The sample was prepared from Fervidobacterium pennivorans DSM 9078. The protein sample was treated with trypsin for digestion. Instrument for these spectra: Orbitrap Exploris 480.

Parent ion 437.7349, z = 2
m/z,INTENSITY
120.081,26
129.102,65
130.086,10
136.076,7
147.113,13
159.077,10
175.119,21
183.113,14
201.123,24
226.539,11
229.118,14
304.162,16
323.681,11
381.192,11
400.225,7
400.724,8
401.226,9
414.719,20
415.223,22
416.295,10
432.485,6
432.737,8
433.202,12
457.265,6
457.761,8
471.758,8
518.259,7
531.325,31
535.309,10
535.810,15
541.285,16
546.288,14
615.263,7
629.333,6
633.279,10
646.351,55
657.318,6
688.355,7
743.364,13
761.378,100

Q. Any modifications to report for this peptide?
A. None.

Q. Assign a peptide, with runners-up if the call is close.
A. LDDDRLK (confidence 99%)

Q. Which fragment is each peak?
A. 129.102: y1-H2O+ | 130.086: y1-NH3+ | 147.113: y1+ | 201.123: a2+ | 229.118: b2+ | 323.681: y5++ | 381.192: y6++ | 416.295: y3+ | 531.325: y4+ | 629.333: y5-NH3+ | 646.351: y5+ | 743.364: y6-H2O+ | 761.378: y6+

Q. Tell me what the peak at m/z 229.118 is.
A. m/z 229.118 is due to b2+, that is, the first 2 residues (LD), charge 1+.

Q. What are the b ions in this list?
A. b2.

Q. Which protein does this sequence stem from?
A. Rad50/SbcC-type AAA domain-containing protein (Ferpe_1043, H9UCA7), residues 774 to 780.

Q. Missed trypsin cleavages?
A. 1, on the C-terminal side of R5.